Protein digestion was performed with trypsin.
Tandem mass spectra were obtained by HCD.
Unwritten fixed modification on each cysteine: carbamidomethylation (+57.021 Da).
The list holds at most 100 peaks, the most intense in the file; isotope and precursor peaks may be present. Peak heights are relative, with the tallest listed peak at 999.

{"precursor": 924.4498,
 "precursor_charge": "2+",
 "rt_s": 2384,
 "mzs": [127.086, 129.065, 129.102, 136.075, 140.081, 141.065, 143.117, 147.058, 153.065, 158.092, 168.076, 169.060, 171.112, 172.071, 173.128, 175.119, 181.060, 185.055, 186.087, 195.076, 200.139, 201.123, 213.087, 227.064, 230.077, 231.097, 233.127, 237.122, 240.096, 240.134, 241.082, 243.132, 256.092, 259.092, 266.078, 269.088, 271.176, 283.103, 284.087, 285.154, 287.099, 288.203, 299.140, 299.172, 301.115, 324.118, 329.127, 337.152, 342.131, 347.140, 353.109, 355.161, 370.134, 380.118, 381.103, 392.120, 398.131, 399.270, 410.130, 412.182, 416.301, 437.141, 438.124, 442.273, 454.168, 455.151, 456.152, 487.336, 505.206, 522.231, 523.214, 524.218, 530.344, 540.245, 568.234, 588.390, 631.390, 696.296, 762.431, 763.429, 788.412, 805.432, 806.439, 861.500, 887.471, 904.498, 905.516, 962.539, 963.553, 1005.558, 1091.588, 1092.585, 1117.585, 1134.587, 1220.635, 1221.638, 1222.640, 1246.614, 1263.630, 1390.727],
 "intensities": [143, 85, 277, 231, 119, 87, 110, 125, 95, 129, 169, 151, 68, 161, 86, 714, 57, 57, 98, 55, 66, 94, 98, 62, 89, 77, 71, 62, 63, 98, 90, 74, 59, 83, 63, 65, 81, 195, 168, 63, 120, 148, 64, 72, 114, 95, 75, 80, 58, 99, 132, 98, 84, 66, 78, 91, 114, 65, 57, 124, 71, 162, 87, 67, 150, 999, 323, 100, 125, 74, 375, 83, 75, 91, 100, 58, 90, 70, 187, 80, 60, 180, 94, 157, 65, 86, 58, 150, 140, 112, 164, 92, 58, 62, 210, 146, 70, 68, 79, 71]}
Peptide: unidentified